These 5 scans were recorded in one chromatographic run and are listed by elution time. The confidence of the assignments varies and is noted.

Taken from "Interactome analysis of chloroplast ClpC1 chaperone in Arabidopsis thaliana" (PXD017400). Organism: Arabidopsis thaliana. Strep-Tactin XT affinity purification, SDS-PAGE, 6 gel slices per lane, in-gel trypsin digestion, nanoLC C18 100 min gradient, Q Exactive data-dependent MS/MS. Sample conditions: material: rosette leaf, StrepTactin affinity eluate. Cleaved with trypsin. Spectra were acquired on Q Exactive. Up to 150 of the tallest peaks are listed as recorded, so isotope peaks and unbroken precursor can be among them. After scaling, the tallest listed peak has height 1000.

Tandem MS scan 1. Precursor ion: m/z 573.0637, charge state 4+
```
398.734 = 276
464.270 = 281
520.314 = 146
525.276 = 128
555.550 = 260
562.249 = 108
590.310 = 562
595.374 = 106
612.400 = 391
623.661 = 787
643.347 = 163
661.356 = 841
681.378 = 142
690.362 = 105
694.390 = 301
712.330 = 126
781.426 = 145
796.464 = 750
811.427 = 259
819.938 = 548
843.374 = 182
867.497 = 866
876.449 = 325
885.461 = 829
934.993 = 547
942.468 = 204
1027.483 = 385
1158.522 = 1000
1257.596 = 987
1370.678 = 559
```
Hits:
1) AHVIVMGATNRPN(deam)SIDPALRR (0.50)
2) AHVIVMGATN(deam)RPNSIDPALRR (0.35)
Explained peaks, assuming the first: 612.400 y5, 464.270 y8^2, 819.938 y15^2, 885.461 y16^2, 934.993 y17^2, 623.661 y17^3, 661.356 y18^3, 694.390 y19^3, 520.314 b5, 595.374 y5-NH3, 811.427 y15-NH3^2, 876.449 y16-H2O^2, 690.362 b7-H2O

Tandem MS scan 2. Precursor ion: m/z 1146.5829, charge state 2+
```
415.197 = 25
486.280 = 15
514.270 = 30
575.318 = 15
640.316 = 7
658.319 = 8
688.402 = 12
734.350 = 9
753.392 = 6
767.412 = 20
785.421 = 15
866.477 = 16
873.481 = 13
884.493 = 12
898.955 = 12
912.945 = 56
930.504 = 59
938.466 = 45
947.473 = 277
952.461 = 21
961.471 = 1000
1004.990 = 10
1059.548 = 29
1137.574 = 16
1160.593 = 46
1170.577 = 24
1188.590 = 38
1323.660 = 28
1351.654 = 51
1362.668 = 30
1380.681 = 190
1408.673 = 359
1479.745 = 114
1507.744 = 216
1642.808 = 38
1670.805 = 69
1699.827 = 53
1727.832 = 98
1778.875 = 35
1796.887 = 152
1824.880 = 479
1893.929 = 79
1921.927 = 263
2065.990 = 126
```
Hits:
1) LIGSPPGYVGYT(fo)EGGQLTEAVR (0.90)
PTMs: formylation on T12; Error: +3.4 ppm
Explained peaks: 575.318 y5, 688.402 y6, 873.481 y8, 930.504 y9, 1059.548 y10, 1188.590 y11, 1351.654 y12, 1408.673 y13, 1507.744 y14, 1670.805 y15, 1727.832 y16, 1824.880 y17, 912.945 y17^2, 1921.927 y18, 961.471 y18^2, 1004.990 y19^2, 2065.990 y20, 785.421 b8, 884.493 b9, 1362.668 b13, 1170.577 y11-H2O, 952.461 y18-H2O^2, 767.412 b8-H2O, 866.477 b9-H2O, 1699.827 b17-H2O, 1137.574 prec-H2O^2, 415.197 internal-PPGY, 514.270 internal-PPGYV

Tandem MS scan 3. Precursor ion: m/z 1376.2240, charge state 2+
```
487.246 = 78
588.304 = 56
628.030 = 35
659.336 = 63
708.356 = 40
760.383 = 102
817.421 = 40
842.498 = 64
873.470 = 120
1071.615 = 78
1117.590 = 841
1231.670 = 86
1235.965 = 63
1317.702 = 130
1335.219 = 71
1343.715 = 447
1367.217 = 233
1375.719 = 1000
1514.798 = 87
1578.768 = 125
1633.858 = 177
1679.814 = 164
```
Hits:
1) AKIELSSLTQTNM(ox)SLPFITATADGPK picked at isotope +1 (0.90)
PTMs: oxidation on M13
Explained peaks: 487.246 y5, 588.304 y6, 659.336 y7, 760.383 y8, 873.470 y9, 1117.590 y11, 1317.702 y13, 1578.768 y15, 1679.814 y16, 842.498 b8, 1071.615 b10, 1633.858 b15, 817.421 b15^2, 708.356 b13-H2O^2, 1343.715 prec-CH4SO^2, 1367.217 prec-NH3^2, 1375.719 prec^2

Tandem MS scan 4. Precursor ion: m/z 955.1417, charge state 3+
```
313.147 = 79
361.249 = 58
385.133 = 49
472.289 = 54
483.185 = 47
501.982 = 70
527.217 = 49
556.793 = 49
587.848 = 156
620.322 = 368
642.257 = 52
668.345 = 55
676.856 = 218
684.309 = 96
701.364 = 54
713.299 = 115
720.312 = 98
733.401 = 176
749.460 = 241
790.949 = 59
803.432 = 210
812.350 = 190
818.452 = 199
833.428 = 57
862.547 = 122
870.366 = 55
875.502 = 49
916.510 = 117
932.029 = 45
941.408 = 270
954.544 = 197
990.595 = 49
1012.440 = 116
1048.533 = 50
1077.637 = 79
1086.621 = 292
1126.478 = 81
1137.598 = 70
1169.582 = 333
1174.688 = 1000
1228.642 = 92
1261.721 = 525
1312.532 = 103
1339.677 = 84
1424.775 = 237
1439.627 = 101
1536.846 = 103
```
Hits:
1) APN(deam)GDAWVEANGQQYSPSQIGAFILTK (0.90)
PTMs: deamidation on N3; Error: +7.3 ppm
Explained peaks: 361.249 y3, 749.460 y7, 862.547 y8, 990.595 y9, 1077.637 y10, 1174.688 y11, 587.848 y11^2, 1261.721 y12, 1424.775 y13, 527.217 b6, 713.299 b7, 812.350 b8, 941.408 b9, 1012.440 b10, 1126.478 b11, 1439.627 b14, 642.257 internal-PN(deam)GDAW

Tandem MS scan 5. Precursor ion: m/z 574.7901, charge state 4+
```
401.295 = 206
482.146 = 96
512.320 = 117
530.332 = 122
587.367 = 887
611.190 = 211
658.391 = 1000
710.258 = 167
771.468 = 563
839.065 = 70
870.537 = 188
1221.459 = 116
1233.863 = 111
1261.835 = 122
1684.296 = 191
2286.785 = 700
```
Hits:
1) VQDDEVGDGTTSVVVLAGELLR plus an aluminium ion in place of three protons (+23.958 Da), site not determined (0.40)
Explained peaks: 401.295 y3, 530.332 y4, 658.391 y6, 771.468 y7, 870.537 y8, 482.146 b4, 611.190 b5, 710.258 b6, 512.320 y4-H2O